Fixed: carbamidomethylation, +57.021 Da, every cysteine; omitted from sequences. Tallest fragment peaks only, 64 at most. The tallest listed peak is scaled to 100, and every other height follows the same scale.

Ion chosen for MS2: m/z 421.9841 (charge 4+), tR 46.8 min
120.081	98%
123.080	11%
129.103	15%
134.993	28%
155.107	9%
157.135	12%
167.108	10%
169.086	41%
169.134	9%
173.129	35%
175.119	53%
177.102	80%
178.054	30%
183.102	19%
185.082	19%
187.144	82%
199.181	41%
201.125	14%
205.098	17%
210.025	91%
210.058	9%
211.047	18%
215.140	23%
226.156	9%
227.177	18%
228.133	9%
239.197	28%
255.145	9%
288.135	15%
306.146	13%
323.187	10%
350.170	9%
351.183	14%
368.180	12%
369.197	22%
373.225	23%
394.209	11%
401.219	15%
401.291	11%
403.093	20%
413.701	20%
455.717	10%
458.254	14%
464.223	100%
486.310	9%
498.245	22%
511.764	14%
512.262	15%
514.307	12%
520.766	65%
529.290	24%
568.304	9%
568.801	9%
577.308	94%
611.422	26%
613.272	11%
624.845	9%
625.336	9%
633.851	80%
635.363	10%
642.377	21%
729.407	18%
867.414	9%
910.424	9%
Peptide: GFTIILLTGRDEGHR - 99%
Theoretical neutral mass: 1683.9057 Da
Matched intensity: 59%
Cleavages seen: 11 of 14
Observed mass: 1683.907 Da
Specificity: one end was not made by the enzyme
Fragment assignments: 120.08 is imm(F); 175.12 is y1; 177.10 is a2; 187.14 is int(TI-CO); 199.18 is int(II-CO); 205.10 is b2; 215.14 is int(TI); 227.18 is int(II); 288.14 is b3-H2O; 306.15 is b3; 369.20 is y3; 401.22 is b4-H2O; 413.70 is y7^2; 455.72 is y8-NH3^2; 464.22 is y8^2; 498.25 is y4; 511.76 is y9-H2O^2; 512.26 is y9-H2O^2 M+1; 514.31 is b5-H2O; 520.77 is y9^2; 568.30 is y10-H2O^2; 568.80 is y10-NH3^2; 577.31 is y10^2; 613.27 is y5; 624.85 is y11-H2O^2; 625.34 is y11-NH3^2; 633.85 is y11^2; 910.42 is y8-NH3

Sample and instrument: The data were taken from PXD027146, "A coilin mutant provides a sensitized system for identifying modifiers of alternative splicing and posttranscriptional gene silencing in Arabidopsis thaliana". The sample is from Arabidopsis thaliana. Recorded for this sample: strain: Col-0; material: seedlings; time: 2 weeks old. Protease used: trypsin. Recorded with HCD fragmentation (instrument: Q Exactive).